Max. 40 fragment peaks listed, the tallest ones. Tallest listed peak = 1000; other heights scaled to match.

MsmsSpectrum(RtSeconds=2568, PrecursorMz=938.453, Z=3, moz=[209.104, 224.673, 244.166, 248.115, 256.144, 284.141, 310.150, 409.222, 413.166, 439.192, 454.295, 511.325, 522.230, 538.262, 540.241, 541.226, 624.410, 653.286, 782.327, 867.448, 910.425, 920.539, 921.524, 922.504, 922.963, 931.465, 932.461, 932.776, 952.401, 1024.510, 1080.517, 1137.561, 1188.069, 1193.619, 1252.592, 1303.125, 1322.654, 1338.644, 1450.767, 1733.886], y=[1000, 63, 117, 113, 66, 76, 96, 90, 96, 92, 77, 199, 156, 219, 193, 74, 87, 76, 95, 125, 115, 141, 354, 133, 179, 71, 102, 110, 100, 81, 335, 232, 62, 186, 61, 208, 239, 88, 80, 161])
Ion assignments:
- 409.222: y3
- 538.262: y4
- 653.286: y5
- 782.327: y6
- 910.425: y7
- 1080.517: y9
- 1193.619: y10
- 1322.654: y11
- 1450.767: y12
- 1733.886: y14
- 867.448: y14(2+)
- 931.465: y15(2+)
- 1024.510: y17(2+)
- 1137.561: y19(2+)
- 1188.069: y20(2+)
- 1252.592: y21(2+)
- 1303.125: y22(2+)
- 1338.644: y23(2+)
- 209.104: b2
- 310.150: b3
- 439.192: b4
- 540.241: b5
- 952.401: b9
- 922.963: y15-NH3(2+)
- 522.230: b5-H2O
- 932.461: p-H2O(3+)
- 932.776: p-NH3(3+)
- 256.144: int. PW-CO
- 284.141: int. PW
- 413.166: int. PEAD
- 541.226: int. PEADQ
Peptide: HATETPEADQPWKELGLKEDEYAR - 99%
Modifications: none
Formula: C123H185N33O43
Explained intensity: 79%
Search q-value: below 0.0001
Neutral mass: 2812.337 Da

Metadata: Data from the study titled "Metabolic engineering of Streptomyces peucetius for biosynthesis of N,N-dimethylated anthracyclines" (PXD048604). Sample source (organism): Streptomyces peucetius subsp. caesius. The proteins were cleaved with trypsin. The peptide ions were fragmented by HCD; the mass spectrometer was Q Exactive HF.